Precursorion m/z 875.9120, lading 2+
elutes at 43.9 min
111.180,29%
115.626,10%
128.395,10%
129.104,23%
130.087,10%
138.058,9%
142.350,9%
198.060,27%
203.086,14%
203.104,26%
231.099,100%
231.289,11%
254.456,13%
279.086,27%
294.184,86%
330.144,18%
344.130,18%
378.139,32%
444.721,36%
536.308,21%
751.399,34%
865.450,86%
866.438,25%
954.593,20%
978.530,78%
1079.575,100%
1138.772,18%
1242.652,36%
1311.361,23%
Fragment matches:
- y1-H2O, 129.104
- y1-NH3, 130.087
- a2, 203.104
- b2, 231.099
- internal-M[+15.9949]M, 279.086
- y2, 294.184
- internal-NSQ, 330.144
- b3, 378.139
- y4, 536.308
- y6, 751.399
- y7, 865.450
- y8, 978.530
- y9, 1079.575
- y10, 1242.652
ID: TEM[+15.9949]MYTINSQLEFK
Assignment confidence: tentative
Also possible: TEMM[+15.9949]YTINSQLEFK (speculative)
The peaks do not settle the modification site.
From protein: Rho guanine nucleotide exchange factor 26 (ARHGEF26, Q96DR7); Organism: Homo sapiens

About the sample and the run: Sample: Homo sapiens. Proteolysis was carried out with trypsin. Peptide fragmentation: HCD.